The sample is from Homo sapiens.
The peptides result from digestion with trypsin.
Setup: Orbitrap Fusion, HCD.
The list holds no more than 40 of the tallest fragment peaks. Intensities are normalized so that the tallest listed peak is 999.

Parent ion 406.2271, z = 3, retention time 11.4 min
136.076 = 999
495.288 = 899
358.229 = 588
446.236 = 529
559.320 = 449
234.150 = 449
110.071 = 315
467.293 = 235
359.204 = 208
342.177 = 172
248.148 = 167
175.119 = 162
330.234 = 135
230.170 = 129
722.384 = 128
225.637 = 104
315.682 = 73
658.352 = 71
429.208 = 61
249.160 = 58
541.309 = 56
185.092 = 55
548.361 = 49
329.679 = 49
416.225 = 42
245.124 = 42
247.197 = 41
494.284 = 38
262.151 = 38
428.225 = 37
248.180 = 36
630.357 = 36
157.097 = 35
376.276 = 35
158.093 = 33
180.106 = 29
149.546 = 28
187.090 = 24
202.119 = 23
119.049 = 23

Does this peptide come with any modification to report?
Yes, the peptide bears a TMT 6/10/11-plex tag on the N-terminus.

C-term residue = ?
Arginine [R].

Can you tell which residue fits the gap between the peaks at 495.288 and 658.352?
Between the peaks lies a gap of 163.064, matching tyrosine (Y), for which the residue mass is 163.063.

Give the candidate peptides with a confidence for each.
[TMT6plex]-QHYLSPSR (confidence 99%)

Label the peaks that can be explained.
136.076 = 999 Imm-Y
495.288 = 899 b2
358.229 = 588 b1
446.236 = 529 y4
559.320 = 449 y5
234.150 = 449 ?
110.071 = 315 Imm-H
467.293 = 235 a2
359.204 = 208 y3
342.177 = 172 y3-NH3
248.148 = 167 b2²⁺
175.119 = 162 y1
330.234 = 135 a1
230.170 = 129 whole tag
722.384 = 128 y6
225.637 = 104 ?
315.682 = 73 ?
658.352 = 71 b3
429.208 = 61 y4-NH3
249.160 = 58 ?
541.309 = 56 y5-H2O
185.092 = 55 internal SP
548.361 = 49 ?
329.679 = 49 b3²⁺
416.225 = 42 ?
245.124 = 42 y2-NH3
247.197 = 41 ?
494.284 = 38 ?
262.151 = 38 y2
428.225 = 37 y4-H2O
248.180 = 36 ?
630.357 = 36 a3
157.097 = 35 internal SP-CO
376.276 = 35 ?
158.093 = 33 y1-NH3
180.106 = 29 y3²⁺
149.546 = 28 ?
187.090 = 24 ?
202.119 = 23 ?
119.049 = 23 ?

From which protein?
Epididymal secretory protein E3-beta (EDDM3B, P56851), residues 36 to 43.

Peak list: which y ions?
y1, y2, y3, y4, y5 and y6.

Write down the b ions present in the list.
b1, b2 and b3.